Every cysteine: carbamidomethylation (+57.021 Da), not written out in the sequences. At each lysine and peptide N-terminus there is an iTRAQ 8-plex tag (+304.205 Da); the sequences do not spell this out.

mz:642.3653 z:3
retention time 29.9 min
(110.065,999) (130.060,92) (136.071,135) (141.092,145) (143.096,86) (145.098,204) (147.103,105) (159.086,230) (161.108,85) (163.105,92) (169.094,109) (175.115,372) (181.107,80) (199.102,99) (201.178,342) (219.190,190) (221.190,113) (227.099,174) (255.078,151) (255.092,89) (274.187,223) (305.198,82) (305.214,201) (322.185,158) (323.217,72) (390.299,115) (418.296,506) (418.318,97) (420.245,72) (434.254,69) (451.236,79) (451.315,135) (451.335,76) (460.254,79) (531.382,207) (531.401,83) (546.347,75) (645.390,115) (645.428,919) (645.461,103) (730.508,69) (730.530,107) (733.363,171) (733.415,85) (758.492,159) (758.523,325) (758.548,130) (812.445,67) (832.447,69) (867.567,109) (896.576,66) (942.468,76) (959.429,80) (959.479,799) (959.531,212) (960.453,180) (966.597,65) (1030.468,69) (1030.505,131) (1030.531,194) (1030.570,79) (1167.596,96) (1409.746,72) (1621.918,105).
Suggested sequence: ILNLHAPEWSGEVR
Posterior probability: 99%
Theoretical neutral mass: 1924.0473 Da | Explained intensity: 28% | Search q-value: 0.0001 | Order taken from the database: P7-E8, W9-S10, G11-E12, V13-R14
Ion assignments: b3 = 645.428, b1 = 418.296, b4 = 758.523, y2 = 274.187, b2 = 531.382, cleaved tag = 305.214, y6 = 733.363, y9 = 1030.505, a1 = 390.299, b10++ = 733.415, y4 = 460.254, b6 = 966.597

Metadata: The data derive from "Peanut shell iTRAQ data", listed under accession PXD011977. Source organism: Arachis hypogaea. Protease for the digest: trypsin. Data acquired on TripleTOF 5600.